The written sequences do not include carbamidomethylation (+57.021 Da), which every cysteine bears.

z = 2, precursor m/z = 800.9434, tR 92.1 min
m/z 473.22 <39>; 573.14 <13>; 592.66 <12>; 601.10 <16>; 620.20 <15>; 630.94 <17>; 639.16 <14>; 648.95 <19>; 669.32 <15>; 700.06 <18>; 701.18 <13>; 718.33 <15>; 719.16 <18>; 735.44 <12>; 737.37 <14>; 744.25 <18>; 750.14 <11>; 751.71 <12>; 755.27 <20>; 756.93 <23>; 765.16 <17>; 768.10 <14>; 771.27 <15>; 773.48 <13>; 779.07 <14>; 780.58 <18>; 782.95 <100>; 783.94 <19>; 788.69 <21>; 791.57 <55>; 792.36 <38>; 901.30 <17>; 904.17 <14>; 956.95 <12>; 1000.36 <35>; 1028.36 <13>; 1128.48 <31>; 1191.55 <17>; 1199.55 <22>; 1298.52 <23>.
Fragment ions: 473.22 is y4, 601.10 is y5, 771.27 is y7, 1028.36 is y9, 573.14 is b6, 901.30 is b9, 1000.36 is b10, 1128.48 is b11, 1199.55 is b12, 1298.52 is b13, 791.57 is precursor-H2O^2+
Likeliest peptide: AFAVAIEQAVQAVQR (almost certain, 99%)
Modifications: none | Elemental formula: C71H117N21O21 | Error: -0.7 ppm | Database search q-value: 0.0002 | Stretches of unproven order: A1-I6, E7-Q8, Q14-R15

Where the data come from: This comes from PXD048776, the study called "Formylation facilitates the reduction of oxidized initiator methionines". The sample originates from Escherichia coli. The study asks how formylation or acetylation of initiator methionines affects their oxidation and their enzymatic reduction by methionine sulfoxide reductases. These two runs appear to be in vitro assays of a formylated MobB N-terminal substrate reduced by MsrA or by MsrB. Recorded for this sample: method: C18 nanoLC, Orbitrap Fusion Lumos, positive mode, DDA CID. The digest was prepared with trypsin. For these spectra the fragmentation method was CID. Expect fragment mass errors of up to 0.5 m/z.